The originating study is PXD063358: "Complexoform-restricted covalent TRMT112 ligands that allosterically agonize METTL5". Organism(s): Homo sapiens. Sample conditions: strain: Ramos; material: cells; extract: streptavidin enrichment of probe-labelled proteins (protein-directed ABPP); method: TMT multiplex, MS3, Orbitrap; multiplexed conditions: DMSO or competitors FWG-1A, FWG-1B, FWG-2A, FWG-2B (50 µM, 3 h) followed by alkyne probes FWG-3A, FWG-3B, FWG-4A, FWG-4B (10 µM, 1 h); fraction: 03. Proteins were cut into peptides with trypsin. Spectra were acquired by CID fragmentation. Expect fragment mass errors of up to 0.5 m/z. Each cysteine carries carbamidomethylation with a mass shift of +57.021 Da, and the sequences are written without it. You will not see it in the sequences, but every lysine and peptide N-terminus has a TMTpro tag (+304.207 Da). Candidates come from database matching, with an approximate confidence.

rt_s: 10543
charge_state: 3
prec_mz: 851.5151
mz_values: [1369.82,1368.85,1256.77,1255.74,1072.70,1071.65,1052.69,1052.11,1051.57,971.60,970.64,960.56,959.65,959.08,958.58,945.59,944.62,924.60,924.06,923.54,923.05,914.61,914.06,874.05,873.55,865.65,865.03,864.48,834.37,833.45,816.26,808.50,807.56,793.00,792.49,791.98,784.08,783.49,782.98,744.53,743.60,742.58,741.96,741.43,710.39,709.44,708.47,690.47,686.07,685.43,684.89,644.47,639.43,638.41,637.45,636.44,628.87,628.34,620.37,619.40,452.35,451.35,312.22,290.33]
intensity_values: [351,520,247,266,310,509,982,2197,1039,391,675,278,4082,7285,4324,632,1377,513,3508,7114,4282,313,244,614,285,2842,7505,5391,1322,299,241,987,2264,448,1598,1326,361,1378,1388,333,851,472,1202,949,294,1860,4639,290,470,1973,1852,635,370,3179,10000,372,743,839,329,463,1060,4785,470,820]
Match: LLIVSNPVDILTYVAWK (75%); or LIIVSNPVDILTYVAWK (25%)
Assigned peaks (first sequence): 451.35 (y1+); 452.35 (y1+ isotope); 628.34 (b9++); 637.45 (y2+); 638.41 (y2+ isotope); 644.47 (b3+); 684.89 (b10++); 690.47 (y3-H2O+); 708.47 (y3+); 709.44 (y3+ isotope); 741.96 (b11++); 743.60 (b4+); 744.53 (b4+ isotope); 782.98 (b12-H2O++); 792.49 (b12++); 807.56 (y4+); 808.50 (y4+ isotope); 864.48 (b13-H2O++); 873.55 (b13++); 914.06 (b14-H2O++); 923.54 (b14++); 944.62 (b6+); 945.59 (b6+ isotope); 958.58 (b15++); 970.64 (y5+); 971.60 (y5+ isotope); 1052.11 (b16++); 1071.65 (y6+); 1072.70 (y6+ isotope); 1255.74 (b9+); 1256.77 (b9+ isotope); 1368.85 (b10+); 1369.82 (b10+ isotope)